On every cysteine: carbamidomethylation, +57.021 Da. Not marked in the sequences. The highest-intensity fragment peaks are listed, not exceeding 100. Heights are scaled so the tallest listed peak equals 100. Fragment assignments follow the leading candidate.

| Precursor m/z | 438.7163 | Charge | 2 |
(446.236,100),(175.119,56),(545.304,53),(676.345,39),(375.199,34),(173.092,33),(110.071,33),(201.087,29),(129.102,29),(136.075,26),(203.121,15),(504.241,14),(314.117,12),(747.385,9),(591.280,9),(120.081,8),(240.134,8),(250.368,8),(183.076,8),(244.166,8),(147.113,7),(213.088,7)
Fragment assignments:
| m/z | ion |
|---|---|
| 173.092 | a2 |
| 175.119 | y1 |
| 183.076 | b2-H2O |
| 201.087 | b2 |
| 314.117 | b3-H2O |
| 375.199 | y3 |
| 446.236 | y4 |
| 545.304 | y5 |
| 676.345 | y6 |
| 747.385 | y7 |
Sequence: EAMVAAER (very strong, 99%)
PTMs: none
Theoretical neutral mass: 875.4171 Da
Precursor mass error: +1.1 ppm
Matched intensity: 68%
Cleavages seen: 6 of 7
Observed mass: 875.418 Da
Order not shown by the fragments: A6-E7

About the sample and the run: organism=Solanum lycopersicum. The sample: strain: Micro-Tom; material: stamens from 10 mm floral buds. Digest: trypsin. The mass spectrometer used for acquisition was Q Exactive.